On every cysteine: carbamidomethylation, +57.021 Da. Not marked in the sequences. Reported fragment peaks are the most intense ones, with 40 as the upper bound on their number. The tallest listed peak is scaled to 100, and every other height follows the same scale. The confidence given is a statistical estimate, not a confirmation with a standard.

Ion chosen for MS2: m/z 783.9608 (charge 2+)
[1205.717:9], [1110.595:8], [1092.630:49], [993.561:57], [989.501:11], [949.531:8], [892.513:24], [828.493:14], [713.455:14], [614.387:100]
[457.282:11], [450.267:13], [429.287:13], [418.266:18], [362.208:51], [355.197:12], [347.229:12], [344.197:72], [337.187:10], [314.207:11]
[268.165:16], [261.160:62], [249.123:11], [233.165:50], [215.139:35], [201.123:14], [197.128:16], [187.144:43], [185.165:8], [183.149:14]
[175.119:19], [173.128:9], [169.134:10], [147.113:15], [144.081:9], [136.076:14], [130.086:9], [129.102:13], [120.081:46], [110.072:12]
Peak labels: no assignments
ID: unidentified

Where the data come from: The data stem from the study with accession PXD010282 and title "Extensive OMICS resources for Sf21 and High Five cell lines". Species listed for the study: Spodoptera frugiperda and Trichoplusia ni. The peptides result from digestion with trypsin. Fragment peaks have been charge-reduced to 1+ wherever their charge could be determined.